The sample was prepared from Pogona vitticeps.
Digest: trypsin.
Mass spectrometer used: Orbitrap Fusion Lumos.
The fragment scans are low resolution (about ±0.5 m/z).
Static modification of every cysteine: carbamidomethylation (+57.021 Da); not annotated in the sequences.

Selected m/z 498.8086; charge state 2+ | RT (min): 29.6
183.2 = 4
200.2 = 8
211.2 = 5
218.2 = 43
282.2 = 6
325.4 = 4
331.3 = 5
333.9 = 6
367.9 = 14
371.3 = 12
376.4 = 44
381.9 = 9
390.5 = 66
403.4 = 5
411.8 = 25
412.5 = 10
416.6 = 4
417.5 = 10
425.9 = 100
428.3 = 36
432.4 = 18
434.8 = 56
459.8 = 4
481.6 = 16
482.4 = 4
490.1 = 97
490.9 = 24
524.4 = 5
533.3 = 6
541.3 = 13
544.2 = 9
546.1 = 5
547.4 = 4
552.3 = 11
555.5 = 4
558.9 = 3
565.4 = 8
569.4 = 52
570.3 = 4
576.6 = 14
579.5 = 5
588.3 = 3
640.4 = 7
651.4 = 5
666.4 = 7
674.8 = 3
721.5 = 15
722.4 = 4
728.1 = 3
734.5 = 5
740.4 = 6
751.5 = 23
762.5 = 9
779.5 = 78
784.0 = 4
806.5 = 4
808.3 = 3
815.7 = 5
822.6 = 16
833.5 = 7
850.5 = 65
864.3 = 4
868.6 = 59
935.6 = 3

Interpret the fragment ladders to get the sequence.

Precursor record: m/z 498.8086 | charge 2+ | neutral mass 995.603 Da.

y ladder, starting at 19.018 for water plus a proton, read from the C-terminus:
y2 218.2: +199.2 = a gap consistent with A + K/Q
y3 331.3: +113.1 = L/I
y4 428.3: +97.0 = P
y5 565.4: +137.1 = H
y6 721.5: +156.1 = R
y7 868.6: +147.1 = F
Going from the last y ion to the whole peptide (MH+): 128.0 = K/Q

b ladder (N-terminus first), start = proton (1.007):
b 432.4: +431.4 = residues not identified by this step
b 569.4: +137.0 = H
b 666.4: +97.0 = P
b 779.5: +113.1 = L/I
b 850.5: +71.0 = A
From the final b ion to the whole peptide (MH+ minus water): 128.1 = K/Q

matched_peptide = KFRHPLAK; calculated_mass = 995.603 Da. These steps cannot tell L from I or K from Q.

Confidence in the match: secure, 99%
Assignments:
200.2	y(2)-18
218.2	y(2)
331.3	y(3)
390.5	b(6)^2+
425.9	b(7)^2+
428.3	y(4)
432.4	b(3)
434.8	y(7)^2+
490.1	precursor-18^2+
541.3	a(4)
552.3	b(4)-17
565.4	y(5)
569.4	b(4)
570.3	b(4) iso1
666.4	b(5)
721.5	y(6)
722.4	y(6) iso1
751.5	a(6)
762.5	b(6)-17
779.5	b(6)
822.6	a(7)
833.5	b(7)-17
850.5	b(7)
868.6	y(7)